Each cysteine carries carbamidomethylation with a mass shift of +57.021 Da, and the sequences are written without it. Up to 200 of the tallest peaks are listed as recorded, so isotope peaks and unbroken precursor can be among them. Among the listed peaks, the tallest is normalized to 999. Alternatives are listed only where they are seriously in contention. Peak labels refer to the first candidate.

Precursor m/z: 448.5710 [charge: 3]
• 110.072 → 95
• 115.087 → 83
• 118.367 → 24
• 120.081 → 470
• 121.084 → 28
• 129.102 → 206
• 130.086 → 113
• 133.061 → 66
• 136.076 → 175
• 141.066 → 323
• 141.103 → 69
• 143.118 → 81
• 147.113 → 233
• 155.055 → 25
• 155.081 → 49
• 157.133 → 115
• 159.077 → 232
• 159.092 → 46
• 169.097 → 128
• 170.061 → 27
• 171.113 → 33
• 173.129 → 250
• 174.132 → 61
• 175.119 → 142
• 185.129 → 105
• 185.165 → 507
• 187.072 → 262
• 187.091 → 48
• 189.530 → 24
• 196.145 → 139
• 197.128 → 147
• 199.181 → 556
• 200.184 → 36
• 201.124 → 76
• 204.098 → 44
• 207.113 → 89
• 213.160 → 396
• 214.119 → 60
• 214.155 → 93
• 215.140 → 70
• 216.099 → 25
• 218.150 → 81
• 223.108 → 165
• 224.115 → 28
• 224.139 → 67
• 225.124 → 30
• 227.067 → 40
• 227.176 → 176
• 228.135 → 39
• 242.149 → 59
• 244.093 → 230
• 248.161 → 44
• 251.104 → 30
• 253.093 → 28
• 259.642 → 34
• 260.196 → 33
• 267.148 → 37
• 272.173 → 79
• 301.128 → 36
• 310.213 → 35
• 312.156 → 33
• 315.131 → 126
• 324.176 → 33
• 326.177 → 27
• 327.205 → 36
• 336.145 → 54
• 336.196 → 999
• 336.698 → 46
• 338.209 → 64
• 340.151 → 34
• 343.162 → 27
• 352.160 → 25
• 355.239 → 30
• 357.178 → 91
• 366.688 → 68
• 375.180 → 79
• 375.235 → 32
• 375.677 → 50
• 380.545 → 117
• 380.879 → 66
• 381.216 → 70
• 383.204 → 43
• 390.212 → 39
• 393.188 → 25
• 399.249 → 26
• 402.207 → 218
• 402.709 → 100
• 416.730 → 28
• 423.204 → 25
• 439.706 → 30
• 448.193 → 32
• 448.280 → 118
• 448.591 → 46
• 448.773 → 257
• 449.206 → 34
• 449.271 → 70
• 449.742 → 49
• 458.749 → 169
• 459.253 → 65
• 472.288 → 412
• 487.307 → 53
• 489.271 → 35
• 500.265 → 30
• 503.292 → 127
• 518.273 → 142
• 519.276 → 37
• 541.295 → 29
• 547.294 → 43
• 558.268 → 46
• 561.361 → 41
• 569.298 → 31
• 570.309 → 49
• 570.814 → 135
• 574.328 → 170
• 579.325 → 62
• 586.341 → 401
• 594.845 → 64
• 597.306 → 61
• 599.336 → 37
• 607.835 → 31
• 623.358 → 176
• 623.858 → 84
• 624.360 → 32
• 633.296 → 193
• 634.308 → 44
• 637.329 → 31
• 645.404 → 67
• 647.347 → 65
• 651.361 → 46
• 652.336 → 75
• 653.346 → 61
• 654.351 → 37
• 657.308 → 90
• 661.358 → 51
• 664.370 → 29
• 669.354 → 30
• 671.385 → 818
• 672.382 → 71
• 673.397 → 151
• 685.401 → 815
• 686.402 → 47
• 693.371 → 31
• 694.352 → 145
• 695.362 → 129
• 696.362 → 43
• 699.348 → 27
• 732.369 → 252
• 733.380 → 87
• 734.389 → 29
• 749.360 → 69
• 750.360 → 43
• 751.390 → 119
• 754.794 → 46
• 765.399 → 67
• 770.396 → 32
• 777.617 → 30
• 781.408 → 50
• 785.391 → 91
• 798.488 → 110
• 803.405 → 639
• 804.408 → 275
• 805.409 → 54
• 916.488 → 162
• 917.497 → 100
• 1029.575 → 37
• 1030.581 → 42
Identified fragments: y1 +K = 147.113, y2 +A = 218.150, y3 +Y = 381.216, y4 +H = 518.273, y4++ = 259.642, y5 +D = 633.296, y6 +V = 732.369, y6++ = 366.688, y7 +A = 803.405, y7++ = 402.207, y8 +I = 916.488, y8++ = 458.749, y9 +L = 1029.575, y10++ +Q = 579.325, b2 +AD = 187.072, b3 +Q = 315.131, b5 +LI = 541.295, y1-H2O = 129.102, y1-NH3 = 130.086, y2-NH3 = 201.124, y4-H2O = 500.265, y7-H2O = 785.391, y10-H2O++ = 570.309, a2 = 159.077, int(VDH) = 352.160, int(DQL) = 357.178, H immonium = 110.072, Y immonium = 136.076, y7++ M+1 = 402.709, y8++ M+1 = 459.253, y4 M+1 = 519.276, y7 M+1 = 804.408, y7 M+2 = 805.409, y8 M+1 = 917.497, y9 M+1 = 1030.581
Peptide: ADQLIAVDHYAK
Assignment confidence: confident
Mods: none | Molecular formula: C60H94N16O19 | Precursor error: +2.3 ppm | Intensity explained: 25% | Backbone bonds with an ion: 10 of 11 | Source protein: Spectrin alpha chain, non-erythrocytic 1 (Sptan1, P16546) | Protein positions: 1508-1519 | Specificity: one end was not made by the enzyme

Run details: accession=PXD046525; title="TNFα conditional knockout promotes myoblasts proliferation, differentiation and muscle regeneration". Taxonomy: Mus musculus. Digestion protease: trypsin. Spectra from Orbitrap Exploris 480, fragmentation method HCD.